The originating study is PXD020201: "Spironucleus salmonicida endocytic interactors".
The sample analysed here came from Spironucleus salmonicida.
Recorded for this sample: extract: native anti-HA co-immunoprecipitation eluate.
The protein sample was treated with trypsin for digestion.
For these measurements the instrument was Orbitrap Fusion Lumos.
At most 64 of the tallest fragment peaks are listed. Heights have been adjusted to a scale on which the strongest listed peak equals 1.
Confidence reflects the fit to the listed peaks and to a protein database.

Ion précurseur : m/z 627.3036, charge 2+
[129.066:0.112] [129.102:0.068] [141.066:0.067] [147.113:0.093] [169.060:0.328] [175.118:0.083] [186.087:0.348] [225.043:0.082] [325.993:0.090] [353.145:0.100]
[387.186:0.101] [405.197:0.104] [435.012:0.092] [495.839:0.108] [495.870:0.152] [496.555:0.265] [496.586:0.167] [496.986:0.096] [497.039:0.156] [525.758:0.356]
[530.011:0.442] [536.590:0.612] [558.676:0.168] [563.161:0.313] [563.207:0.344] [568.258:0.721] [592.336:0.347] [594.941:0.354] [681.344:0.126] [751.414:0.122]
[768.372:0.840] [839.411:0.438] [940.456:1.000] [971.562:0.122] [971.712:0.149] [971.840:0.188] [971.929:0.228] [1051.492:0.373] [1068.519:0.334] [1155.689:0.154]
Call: GQQTASIYEEK (prob. 0.99)
Elemental formula: C53H84N14O21
Matched intensity: 51%
Bond coverage: 8 of 10
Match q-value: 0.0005
Source protein: Ribonuclease (SS50377_17305, V6LQG9)
Residues: 775-785
Stretches of unproven order: G1-Q2
Annotated peaks:
940.456 → y8
768.372 → y6
568.258 → y4
839.411 → y7
1051.492 → y9-NH3
525.758 → y9-H2O^2
186.087 → b2
1068.519 → y9
169.060 → b2-NH3
681.344 → y5
405.197 → y3
387.186 → y3-H2O
147.113 → y1
129.102 → y1-H2O